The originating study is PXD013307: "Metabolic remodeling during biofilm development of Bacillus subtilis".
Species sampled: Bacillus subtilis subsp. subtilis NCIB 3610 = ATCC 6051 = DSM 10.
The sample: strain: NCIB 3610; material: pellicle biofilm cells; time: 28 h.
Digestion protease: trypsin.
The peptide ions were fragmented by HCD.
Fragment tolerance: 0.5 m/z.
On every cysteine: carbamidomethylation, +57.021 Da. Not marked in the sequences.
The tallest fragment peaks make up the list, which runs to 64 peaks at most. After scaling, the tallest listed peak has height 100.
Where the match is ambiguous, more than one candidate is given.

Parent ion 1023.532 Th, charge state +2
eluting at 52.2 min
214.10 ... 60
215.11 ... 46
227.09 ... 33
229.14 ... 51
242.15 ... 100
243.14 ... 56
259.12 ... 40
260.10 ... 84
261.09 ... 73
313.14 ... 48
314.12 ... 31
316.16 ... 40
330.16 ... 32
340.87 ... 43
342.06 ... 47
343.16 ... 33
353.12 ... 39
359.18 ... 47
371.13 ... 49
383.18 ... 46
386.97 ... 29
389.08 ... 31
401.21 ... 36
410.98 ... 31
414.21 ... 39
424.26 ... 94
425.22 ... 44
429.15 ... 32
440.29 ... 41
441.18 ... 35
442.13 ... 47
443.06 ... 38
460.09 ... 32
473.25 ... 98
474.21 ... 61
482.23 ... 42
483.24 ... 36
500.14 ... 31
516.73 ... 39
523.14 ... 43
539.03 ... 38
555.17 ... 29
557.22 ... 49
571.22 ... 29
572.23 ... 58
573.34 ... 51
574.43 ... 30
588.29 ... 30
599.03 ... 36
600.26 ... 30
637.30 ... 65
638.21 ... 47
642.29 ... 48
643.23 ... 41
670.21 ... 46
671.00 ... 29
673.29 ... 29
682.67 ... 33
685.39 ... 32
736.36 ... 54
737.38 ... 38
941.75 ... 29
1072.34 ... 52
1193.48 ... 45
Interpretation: TGTAEQM(+15.99)QIQQEIVNVLK
Match confidence: very likely
Formula: C86H148N24O31S
Theoretical neutral mass: 2045.0463 Da
Bond coverage: 6 of 17
Observed mass: 2045.049 Da
Stretches of unproven order: T1-E5, M7-E12, V16-K18
Peak labels: {"y2-18": 242.15, "y2 or b3": 260.10, "y3": 359.18, "b5-18": 442.13, "b5": 460.09, "y4": 473.25, "y5-17": 555.17, "b6-17": 571.22, "y5": 572.23, "b6": 588.29, "y6": 685.39}